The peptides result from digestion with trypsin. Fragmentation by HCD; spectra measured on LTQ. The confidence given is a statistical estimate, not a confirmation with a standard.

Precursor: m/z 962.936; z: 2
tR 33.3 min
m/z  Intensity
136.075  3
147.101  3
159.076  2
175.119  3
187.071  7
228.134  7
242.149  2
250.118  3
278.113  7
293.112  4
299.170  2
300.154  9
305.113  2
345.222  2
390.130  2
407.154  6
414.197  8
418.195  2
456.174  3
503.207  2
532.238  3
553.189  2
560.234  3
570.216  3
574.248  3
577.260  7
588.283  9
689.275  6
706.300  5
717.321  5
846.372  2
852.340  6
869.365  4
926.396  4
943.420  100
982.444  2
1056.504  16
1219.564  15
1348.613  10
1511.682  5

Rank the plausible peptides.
{"DALNYEYIPEEGQNNR": "99%"}

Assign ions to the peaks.
136.075,immonium Y
159.076,a2
175.119,y1
187.071,b2
228.134,int(LN)
250.118,int(NY-CO)
278.113,int(NY)
293.112,int(YE)
299.170,int(ALN)
300.154,b3
407.154,int(NYE)
414.197,b4
456.174,int(YEY)
560.234,b5-NH3
570.216,int(NYEY)
577.260,b5
588.283,y5
689.275,b6-NH3
706.300,b6
717.321,y6
846.372,y7
852.340,b7-NH3
869.365,b7
926.396,y8-NH3
943.420,y8
982.444,b8
1056.504,y9
1219.564,y10
1348.613,y11
1511.682,y12

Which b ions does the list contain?
b2, b3, b4, b5, b6, b7 and b8.

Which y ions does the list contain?
y1, y5, y6, y7, y8, y9, y10, y11 and y12.